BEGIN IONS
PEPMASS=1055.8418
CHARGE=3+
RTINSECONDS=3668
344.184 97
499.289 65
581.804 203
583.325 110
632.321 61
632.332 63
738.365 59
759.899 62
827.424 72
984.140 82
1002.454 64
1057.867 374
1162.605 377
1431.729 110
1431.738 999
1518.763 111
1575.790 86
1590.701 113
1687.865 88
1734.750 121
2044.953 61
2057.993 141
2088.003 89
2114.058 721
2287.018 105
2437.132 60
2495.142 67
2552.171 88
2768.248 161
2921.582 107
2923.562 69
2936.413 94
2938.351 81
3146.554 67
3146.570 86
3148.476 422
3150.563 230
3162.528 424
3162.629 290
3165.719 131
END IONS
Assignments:
y10	1162.61
y10++	581.80
y11++ +T	632.33
y13 +PA	1431.74
y14 +S	1518.76
y14++	759.90
y15 +G	1575.79
y24	2552.17
y26 +TD	2768.25
b5	499.29
b15	1590.70
b17 +GS	1734.75
First choice: GNLITDSFDNNGDNLGSPATPEEVEAFLTK
Confidence: strong, 90%
PTMs: none
Calculated mass: 3164.4786 Da
Precursor mass error: +7.9 ppm
Share of listed intensity explained: 36%
Source protein: Thioredoxin family protein (D1632_07040, A0A3M7L9C5)
Species: Chryseobacterium nematophagum
Stretches of unproven order: G1-I4, S7-L15, P18-A19, P21-K30

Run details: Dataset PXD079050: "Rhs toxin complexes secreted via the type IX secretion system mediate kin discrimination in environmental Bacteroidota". The biological material was derived from Chryseobacterium nematophagum. Experimental condition: material: culture supernatant (secreted proteins); time: overnight culture; extract: TCA precipitation. Protein digestion was performed with trypsin. Acquired on timsTOF HT.